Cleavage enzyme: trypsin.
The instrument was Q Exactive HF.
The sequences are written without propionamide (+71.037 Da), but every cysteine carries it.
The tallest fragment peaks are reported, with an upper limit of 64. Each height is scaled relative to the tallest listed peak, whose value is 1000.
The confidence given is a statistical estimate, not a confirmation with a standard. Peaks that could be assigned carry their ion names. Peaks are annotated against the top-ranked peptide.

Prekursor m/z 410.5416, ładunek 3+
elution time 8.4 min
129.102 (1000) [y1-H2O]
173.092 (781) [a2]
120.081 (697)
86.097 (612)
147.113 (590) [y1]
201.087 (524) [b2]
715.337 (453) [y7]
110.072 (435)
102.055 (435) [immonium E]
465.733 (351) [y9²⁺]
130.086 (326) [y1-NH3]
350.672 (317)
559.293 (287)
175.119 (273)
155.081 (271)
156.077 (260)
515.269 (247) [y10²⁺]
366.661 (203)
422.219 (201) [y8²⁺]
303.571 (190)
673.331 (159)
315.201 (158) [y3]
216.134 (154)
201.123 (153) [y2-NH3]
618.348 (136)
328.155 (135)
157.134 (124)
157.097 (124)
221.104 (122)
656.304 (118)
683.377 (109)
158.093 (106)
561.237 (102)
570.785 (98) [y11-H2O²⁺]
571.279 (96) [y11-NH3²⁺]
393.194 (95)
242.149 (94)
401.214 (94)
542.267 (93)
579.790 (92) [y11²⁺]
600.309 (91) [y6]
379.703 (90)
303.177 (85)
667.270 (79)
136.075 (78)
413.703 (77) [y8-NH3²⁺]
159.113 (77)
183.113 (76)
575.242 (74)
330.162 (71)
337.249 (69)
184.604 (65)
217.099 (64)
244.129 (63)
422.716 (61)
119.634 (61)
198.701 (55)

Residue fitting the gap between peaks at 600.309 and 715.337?
The step is 115.028; aspartate (D) has residue mass 115.027 and matches it.

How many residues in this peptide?
The peptide has 12 residues.

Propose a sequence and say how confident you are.
* AEVSKDGNNPAK (prob. 0.99)

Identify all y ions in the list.
y1, y3, y6, y7, y8, y9, y10 and y11.